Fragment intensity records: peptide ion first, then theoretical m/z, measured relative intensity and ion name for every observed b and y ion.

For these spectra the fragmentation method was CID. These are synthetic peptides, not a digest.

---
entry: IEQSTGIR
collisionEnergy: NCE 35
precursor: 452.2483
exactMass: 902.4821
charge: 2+
m_z: [175.119, 243.134, 288.203, 331.185, 345.224, 371.193, 395.706, 446.272, 533.304, 559.272, 661.363, 729.378, 790.405]
h: [0.050, 0.410, 0.020, 0.140, 0.120, 0.140, 0.120, 0.110, 0.300, 0.030, 1.000, 0.030, 0.080]
assignment: ["y1", "b2", "y2", "y6²⁺", "y3", "b3", "y7²⁺", "y4", "y5", "b5", "y6", "b7", "y7"]

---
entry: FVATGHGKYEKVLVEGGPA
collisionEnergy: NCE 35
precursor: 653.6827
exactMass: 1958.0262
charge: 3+
m_z: [187.108, 244.129, 247.144, 301.151, 430.193, 529.262, 609.817, 613.309, 642.346, 645.359, 673.869, 715.893, 741.414, 742.399, 765.427, 770.910, 798.426, 821.433, 829.949, 856.952, 858.459, 869.509, 886.970, 906.486]
h: [0.030, 0.020, 0.040, 0.020, 0.040, 0.040, 0.020, 0.010, 0.030, 0.010, 0.010, 0.130, 0.020, 0.030, 0.280, 0.050, 0.010, 0.070, 0.230, 0.720, 0.300, 0.020, 1.000, 0.030]
assignment: ["y2", "y3", "b2", "y4", "y5", "y6", "b11²⁺", "b6", "y7", "y12²⁺", "y13²⁺", "b13²⁺", "y8", "y14²⁺", "b14²⁺", "y15²⁺", "b8", "y16²⁺", "b15²⁺", "y17²⁺", "b16²⁺", "y9", "b17²⁺", "y18²⁺"]

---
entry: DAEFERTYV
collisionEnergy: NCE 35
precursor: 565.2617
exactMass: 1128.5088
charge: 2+
m_z: [187.071, 281.150, 316.114, 382.197, 425.190, 463.182, 472.230, 506.722, 507.748, 538.298, 592.225, 667.341, 748.326, 814.409, 849.374, 943.452, 1012.437, 1014.489]
h: [0.080, 0.140, 0.170, 0.050, 0.030, 0.140, 0.120, 1.000, 0.680, 0.170, 0.090, 0.260, 0.130, 0.460, 0.370, 0.100, 0.500, 0.020]
assignment: ["b2", "y2", "b3", "y3", "b7²⁺", "b4", "y7²⁺", "b8²⁺", "y8²⁺", "y4", "b5", "y5", "b6", "y6", "b7", "y7", "b8", "y8"]

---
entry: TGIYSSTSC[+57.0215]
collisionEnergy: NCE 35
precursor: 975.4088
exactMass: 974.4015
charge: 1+
m_z: [367.128, 435.224, 454.160, 522.256, 541.192, 609.288, 704.256, 710.336, 797.368, 817.340, 874.361]
h: [0.047, 0.047, 0.188, 0.203, 0.484, 0.281, 1.000, 0.328, 0.516, 0.234, 0.047]
assignment: ["y3", "b4", "y4", "b5", "y5", "b6", "y6", "b7", "b8", "y7", "y8"]